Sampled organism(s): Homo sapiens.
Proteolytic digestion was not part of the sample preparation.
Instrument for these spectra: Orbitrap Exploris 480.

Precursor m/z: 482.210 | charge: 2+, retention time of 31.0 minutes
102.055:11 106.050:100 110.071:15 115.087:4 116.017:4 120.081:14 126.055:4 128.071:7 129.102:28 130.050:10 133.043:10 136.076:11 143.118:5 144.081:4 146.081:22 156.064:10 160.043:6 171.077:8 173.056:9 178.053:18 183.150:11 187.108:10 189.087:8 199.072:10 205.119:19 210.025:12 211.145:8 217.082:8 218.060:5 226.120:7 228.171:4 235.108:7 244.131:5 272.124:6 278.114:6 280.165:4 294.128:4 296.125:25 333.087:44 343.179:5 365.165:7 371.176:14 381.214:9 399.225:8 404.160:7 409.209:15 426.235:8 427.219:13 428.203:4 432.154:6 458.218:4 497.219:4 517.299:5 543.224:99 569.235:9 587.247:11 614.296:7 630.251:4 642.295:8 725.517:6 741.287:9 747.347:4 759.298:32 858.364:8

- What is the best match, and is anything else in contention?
  ESPLC[Carbamidomethyl]GDVS (confident, 99%)

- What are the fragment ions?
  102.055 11 a(1)
106.050 100 y(1)
110.071 15 ?
115.087 4 ?
116.017 4 ?
120.081 14 ?
126.055 4 ?
128.071 7 ?
129.102 28 ?
130.050 10 ?
133.043 10 imm. C(cam)
136.076 11 ?
143.118 5 ?
144.081 4 ?
146.081 22 ?
156.064 10 ?
160.043 6 ?
171.077 8 ?
173.056 9 ?
178.053 18 ?
183.150 11 ?
187.108 10 y(2)-H2O
189.087 8 a(2)
199.072 10 b(2)-H2O
205.119 19 y(2)
210.025 12 ?
211.145 8 ?
217.082 8 b(2)
218.060 5 ?
226.120 7 ?
228.171 4 ?
235.108 7 ?
244.131 5 ?
272.124 6 internal-GDV
278.114 6 ?
280.165 4 ?
294.128 4 ?
296.125 25 b(3)-H2O
333.087 44 internal-C[Carbamidomethyl]GD
343.179 5 ?
365.165 7 ?
371.176 14 internal-PLC[Carbamidomethyl]
381.214 9 ?
399.225 8 a(4)
404.160 7 ?
409.209 15 b(4)-H2O
426.235 8 ?
427.219 13 b(4)
428.203 4 ?
432.154 6 internal-C[Carbamidomethyl]GDV
458.218 4 ?
497.219 4 ?
517.299 5 ?
543.224 99 internal-PLC[Carbamidomethyl]GD
569.235 9 b(5)-H2O
587.247 11 b(5)
614.296 7 ?
630.251 4 ?
642.295 8 internal-PLC[Carbamidomethyl]GDV
725.517 6 ?
741.287 9 b(7)-H2O
747.347 4 ?
759.298 32 b(7)
858.364 8 b(8)